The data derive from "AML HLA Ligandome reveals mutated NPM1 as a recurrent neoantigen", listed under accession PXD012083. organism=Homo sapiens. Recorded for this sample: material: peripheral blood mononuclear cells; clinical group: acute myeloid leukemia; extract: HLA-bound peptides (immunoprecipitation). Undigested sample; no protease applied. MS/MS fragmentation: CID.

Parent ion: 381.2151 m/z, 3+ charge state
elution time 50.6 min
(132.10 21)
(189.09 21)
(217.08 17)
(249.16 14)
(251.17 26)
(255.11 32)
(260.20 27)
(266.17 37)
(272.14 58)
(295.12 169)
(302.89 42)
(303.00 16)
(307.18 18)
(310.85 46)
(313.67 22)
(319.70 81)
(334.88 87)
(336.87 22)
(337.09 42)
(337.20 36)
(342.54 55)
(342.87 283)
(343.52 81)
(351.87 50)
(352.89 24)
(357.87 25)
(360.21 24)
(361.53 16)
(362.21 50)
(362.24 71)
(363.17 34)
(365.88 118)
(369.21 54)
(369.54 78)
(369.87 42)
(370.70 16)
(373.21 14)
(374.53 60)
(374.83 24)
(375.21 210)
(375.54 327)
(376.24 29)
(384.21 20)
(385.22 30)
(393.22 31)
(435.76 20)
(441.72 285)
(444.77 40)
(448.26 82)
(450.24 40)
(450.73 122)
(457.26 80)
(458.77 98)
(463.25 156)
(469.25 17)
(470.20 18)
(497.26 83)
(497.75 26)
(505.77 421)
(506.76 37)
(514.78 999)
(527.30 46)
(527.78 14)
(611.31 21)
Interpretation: DRIPERDKL [0.99]
Chemical formula: C48H84N16O16 | Calculated monoisotopic mass: 1140.6251 Da | Share of listed intensity explained: 36% | Bonds covered: 7 of 8 | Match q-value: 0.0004 | Taxon: Homo sapiens | Neutral mass: 1140.623 Da
Explained peaks:
- 132.10: y1+
- 260.20: y2+
- 266.17: y4++
- 435.76: y7++
- 342.87: y8+++
- 272.14: b2+
- 385.22: b3+
- 611.31: b5+
- 384.21: b6++
- 441.72: b7++
- 505.77: b8++
- 370.70: y6-NH3++
- 255.11: b2-NH3+
- 497.26: b8-NH3++
- 375.21: p-H2O+++
- 375.54: p-NH3+++